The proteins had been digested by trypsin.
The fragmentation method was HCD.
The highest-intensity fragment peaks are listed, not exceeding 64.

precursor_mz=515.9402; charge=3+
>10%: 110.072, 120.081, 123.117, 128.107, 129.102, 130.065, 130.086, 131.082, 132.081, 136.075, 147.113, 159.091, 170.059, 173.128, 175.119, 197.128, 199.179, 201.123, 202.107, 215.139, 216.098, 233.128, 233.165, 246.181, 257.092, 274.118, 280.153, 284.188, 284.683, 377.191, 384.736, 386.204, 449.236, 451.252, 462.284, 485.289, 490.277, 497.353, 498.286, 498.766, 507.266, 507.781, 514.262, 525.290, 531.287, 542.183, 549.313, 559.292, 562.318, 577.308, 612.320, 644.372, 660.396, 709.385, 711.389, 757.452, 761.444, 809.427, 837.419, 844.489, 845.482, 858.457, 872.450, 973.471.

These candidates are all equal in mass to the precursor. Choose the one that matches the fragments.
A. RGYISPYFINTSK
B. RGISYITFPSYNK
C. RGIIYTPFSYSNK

Answer: A, RGYISPYFINTSK.

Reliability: very high
Ion assignments:
ion	m/z
imm F	120.08
y1-H2O	129.10
y1-NH3	130.09
imm Y	136.08
y1	147.11
b5-H2O²⁺	280.15
b3	377.19
y4	449.24
a4	462.28
b4	490.28
a5	549.31
b5-H2O	559.29
y5	562.32
b5	577.31
y6	709.39
a7	809.43
b7	837.42
y7	872.45